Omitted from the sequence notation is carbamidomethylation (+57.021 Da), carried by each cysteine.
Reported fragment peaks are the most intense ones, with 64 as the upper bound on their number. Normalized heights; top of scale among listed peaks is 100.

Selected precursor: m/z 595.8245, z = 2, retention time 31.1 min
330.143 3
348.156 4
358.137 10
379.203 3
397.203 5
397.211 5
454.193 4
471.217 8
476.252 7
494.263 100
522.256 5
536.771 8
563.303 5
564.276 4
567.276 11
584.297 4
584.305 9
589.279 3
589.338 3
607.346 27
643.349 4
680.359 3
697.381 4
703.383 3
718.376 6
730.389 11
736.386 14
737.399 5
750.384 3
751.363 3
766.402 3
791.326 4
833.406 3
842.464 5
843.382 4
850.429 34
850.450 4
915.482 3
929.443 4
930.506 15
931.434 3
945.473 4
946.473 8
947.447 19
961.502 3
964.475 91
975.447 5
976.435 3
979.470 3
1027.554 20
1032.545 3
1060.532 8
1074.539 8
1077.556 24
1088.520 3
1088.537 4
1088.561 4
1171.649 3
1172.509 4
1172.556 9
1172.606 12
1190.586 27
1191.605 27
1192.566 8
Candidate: IINNEIPSYK
How sure: 0.99
Modified residues: none; Formula: C54H87N13O17; Precursor error: +0.1 ppm; Bonds covered: 7 of 9
Annotated peaks:
330.143 3 internal PSY-H2O
348.156 4 internal PSY
358.137 10 internal NNE
379.203 3 y3-H2O
397.203 5 none
397.211 5 y3
454.193 4 none
471.217 8 internal INNE
476.252 7 y4-H2O
494.263 100 y4
522.256 5 none
536.771 8 none
563.303 5 none
564.276 4 none
567.276 11 b5-NH3
584.297 4 none
584.305 9 b5
589.279 3 none
589.338 3 y5-H2O
607.346 27 y5
643.349 4 none
680.359 3 b6-NH3
697.381 4 b6
703.383 3 none
718.376 6 y6-H2O
730.389 11 none
736.386 14 y6
737.399 5 none
750.384 3 none
751.363 3 none
766.402 3 none
791.326 4 none
833.406 3 y7-NH3
842.464 5 none
843.382 4 none
850.429 34 y7
850.450 4 none
915.482 3 none
929.443 4 none
930.506 15 none
931.434 3 none
945.473 4 none
946.473 8 y8-H2O
947.447 19 y8-NH3
961.502 3 none
964.475 91 y8
975.447 5 none
976.435 3 none
979.470 3 none
1027.554 20 none
1032.545 3 none
1060.532 8 y9-NH3
1074.539 8 none
1077.556 24 y9
1088.520 3 none
1088.537 4 none
1088.561 4 none
1171.649 3 none
1172.509 4 none
1172.556 9 none
1172.606 12 none
1190.586 27 none
1191.605 27 none
1192.566 8 none

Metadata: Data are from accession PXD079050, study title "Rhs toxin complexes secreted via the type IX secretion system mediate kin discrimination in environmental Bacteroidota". The material is from Chryseobacterium nematophagum. Sample conditions: material: culture supernatant (secreted proteins); time: overnight culture; extract: TCA precipitation. Digest: trypsin. Recorded on timsTOF HT.